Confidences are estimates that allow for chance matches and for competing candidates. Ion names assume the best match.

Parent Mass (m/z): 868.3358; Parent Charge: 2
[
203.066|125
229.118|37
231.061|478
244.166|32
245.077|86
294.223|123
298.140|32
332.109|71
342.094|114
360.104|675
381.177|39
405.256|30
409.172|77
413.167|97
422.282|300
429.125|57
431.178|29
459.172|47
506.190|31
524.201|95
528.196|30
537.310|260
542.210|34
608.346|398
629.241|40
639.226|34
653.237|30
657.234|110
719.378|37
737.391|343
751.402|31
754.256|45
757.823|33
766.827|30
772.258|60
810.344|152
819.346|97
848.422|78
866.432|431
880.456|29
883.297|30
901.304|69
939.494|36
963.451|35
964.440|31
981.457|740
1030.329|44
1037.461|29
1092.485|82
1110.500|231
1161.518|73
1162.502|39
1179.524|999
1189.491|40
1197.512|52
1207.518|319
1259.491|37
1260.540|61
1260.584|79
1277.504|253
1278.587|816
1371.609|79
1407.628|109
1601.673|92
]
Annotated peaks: 294.223 y2 +LR[+6.0201] | 422.282 y3 +Q | 537.310 y4 +D | 608.346 y5 +A | 737.391 y6 +E | 866.432 y7 +E | 981.457 y8 +D | 1110.500 y9 +E | 1277.504 y10 +S[+79.9663] | 231.061 b2 +DD | 360.104 b3 +E | 459.172 b4 +V | 405.256 y3-NH3 | 719.378 y6-H2O | 848.422 y7-H2O | 963.451 y8-H2O | 964.440 y8-NH3 | 1092.485 y9-H2O | 1179.524 y10-H3PO4 | 1259.491 y10-H2O | 1278.587 y11-H3PO4 | 1407.628 y12-H3PO4 | 342.094 b3-H2O | 528.196 b5-H3PO4 | 657.234 b6-H3PO4 | 772.258 b7-H3PO4 | 901.304 b8-H3PO4 | 203.066 a2 | 332.109 a3 | 431.178 a4 | 819.346 parent-H3PO4²⁺ | 229.118 int(EV) | 245.077 int(DE)
Match: DDEVS[+79.9663]EDEEADQLR[+6.0201] [0.99]
Mods: phosphorylation on S5 and a heavy SILAC label on R14
Mass error: +0.3 ppm
Explained intensity: 80%
Cleavages seen: 11 of 13
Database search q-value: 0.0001
Protein's organism: Homo sapiens
Neutral mass: 1734.657 Da

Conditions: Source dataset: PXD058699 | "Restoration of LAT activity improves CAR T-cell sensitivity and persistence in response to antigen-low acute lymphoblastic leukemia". Sample: Homo sapiens. Proteolytic enzyme: trypsin. Instrument for these spectra: Q Exactive HF-X. Fragment m/z values are singly charged equivalents where a charge could be assigned, and as recorded otherwise.